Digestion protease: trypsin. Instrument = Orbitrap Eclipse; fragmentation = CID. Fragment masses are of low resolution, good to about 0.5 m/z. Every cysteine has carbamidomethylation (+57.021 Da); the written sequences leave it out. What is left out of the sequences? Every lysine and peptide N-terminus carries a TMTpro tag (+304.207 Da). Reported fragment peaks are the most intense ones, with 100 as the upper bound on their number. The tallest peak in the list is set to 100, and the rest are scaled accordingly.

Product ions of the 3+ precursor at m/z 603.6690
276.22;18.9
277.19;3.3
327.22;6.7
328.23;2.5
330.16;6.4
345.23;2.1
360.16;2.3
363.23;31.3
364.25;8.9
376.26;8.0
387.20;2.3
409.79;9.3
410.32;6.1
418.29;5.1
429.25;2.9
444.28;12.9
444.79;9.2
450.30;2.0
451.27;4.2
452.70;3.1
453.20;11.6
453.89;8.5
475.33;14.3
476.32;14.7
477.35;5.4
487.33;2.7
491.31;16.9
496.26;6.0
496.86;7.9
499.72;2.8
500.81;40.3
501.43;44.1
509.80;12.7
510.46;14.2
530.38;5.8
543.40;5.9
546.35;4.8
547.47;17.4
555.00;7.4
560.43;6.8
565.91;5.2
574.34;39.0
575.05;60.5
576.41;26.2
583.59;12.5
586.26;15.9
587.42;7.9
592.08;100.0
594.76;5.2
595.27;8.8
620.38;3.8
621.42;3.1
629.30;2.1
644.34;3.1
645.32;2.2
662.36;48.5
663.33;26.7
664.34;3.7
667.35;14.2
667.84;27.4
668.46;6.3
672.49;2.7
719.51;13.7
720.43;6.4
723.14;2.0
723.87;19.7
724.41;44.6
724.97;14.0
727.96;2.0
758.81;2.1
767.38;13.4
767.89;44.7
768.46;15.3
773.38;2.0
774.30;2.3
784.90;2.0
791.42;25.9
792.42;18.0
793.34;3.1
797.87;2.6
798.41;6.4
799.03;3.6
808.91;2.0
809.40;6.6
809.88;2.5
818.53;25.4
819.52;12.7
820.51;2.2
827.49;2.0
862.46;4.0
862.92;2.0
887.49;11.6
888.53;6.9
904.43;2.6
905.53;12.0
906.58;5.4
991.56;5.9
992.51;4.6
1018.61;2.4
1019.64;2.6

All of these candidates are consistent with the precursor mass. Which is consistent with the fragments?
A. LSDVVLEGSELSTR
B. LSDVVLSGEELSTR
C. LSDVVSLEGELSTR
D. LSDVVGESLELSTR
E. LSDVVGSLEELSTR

C, LSDVVSLEGELSTR. Totals of matched b and y ions: 10 for A, 12 for B, 16 for C, 11 for D and 10 for E.

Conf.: 99%
Fragment ions:
- y2, 276.22
- y3, 363.23
- y4, 476.32
- y6, 662.36
- y7, 791.42
- y8, 904.43
- y9, 991.56
- y9^2, 496.26
- y11^2, 595.27
- b1, 418.29
- b3, 620.38
- b4, 719.51
- b5, 818.53
- b6, 905.53
- b7, 1018.61
- b7^2, 509.80
- b8^2, 574.34
- b10^2, 667.35
- b11^2, 723.87
- b12^2, 767.89
- y3-H2O, 345.23
- b7-H2O^2, 500.81
- y8^2 or b6^2, 453.20
- y8-NH3 or b6-H2O, 887.49
- y3 13C, 364.25
- y6 13C, 663.33
- b4 13C, 720.43
- b5 13C, 819.52
- b6 13C, 906.58
- y9 13C, 992.51